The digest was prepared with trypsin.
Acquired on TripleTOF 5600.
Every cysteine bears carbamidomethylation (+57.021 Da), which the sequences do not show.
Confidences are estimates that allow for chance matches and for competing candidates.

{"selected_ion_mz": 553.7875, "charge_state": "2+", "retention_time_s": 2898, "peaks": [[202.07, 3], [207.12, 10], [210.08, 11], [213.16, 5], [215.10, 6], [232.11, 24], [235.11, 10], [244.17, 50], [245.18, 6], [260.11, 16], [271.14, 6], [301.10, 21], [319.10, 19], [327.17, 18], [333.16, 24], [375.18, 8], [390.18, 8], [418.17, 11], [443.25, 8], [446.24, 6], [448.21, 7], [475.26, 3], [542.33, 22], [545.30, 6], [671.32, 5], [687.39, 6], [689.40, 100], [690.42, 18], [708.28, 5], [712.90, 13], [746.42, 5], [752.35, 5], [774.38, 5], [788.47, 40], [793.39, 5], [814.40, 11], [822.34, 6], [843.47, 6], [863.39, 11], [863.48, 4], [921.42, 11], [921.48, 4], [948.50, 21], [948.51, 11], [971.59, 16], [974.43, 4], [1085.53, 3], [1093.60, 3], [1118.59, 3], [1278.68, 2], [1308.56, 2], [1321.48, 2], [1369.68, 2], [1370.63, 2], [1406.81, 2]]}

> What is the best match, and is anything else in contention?
1. ASCVFGQLPK: confident

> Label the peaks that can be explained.
232.11 = CV-CO internal, 244.17 = y2, 260.11 = CV internal, 301.10 = b3-H2O, 319.10 = b3, 333.16 = FGQ internal, 390.18 = a4, 418.17 = b4, 446.24 = FGQL internal, 542.33 = y5, 689.40 = y6, 788.47 = y7, 863.39 = b8, 948.50 = y8